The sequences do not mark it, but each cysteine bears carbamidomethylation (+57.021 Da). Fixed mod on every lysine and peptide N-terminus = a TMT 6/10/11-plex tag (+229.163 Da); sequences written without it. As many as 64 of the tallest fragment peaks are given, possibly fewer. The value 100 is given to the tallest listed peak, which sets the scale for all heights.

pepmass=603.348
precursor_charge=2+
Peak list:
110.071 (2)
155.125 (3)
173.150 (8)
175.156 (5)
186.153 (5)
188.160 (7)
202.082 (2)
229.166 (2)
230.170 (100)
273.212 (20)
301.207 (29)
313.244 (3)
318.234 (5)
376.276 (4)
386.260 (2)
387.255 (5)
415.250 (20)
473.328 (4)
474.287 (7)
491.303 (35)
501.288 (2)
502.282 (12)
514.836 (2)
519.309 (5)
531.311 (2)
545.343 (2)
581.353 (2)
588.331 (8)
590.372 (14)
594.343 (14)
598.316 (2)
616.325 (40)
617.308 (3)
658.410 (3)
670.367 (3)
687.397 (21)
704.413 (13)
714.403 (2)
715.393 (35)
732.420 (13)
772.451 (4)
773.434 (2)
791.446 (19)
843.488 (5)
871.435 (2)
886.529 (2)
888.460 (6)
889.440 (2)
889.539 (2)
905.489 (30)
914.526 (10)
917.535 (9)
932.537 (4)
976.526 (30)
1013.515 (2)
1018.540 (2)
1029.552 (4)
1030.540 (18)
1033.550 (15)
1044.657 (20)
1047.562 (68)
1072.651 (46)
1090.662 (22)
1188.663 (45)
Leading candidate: ANSNVKD (0.99)
Modifications: only the fixed ones | Elemental formula: C45[13C]8H90N12[15N]2O17 | Calculated monoisotopic mass: 1204.6817 Da | Explained intensity: 60% | Backbone bonds with an ion: 6 of 6 | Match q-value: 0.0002 | Precursor neutral mass: 1204.681 Da
Fragment ions: 230.170 (intact tag); 1072.651 (b6); 616.325 (b4); 715.393 (b5); 491.303 (y2); 905.489 (y6); 301.207 (b1); 687.397 (a5); 273.212 (a1); 415.250 (b2); 1044.657 (a6); 791.446 (y5); 590.372 (y3); 594.343 (precursor-H2O²⁺); 704.413 (y4); 502.282 (b3); 588.331 (a4); 474.287 (a3); 888.460 (y6-NH3); 387.255 (a2); 658.410 (int(SNVK)); 598.316 (b4-H2O); 202.082 (int(NS)); 773.434 (y5-H2O)

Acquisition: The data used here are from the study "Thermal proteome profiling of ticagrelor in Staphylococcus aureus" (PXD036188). The sample material stems from Staphylococcus aureus. The sample: tmt mix: ticagrelor doses and temperatures (2D thermal proteome profiling). Proteins were subjected to digestion with trypsin. Recorded on Q Exactive.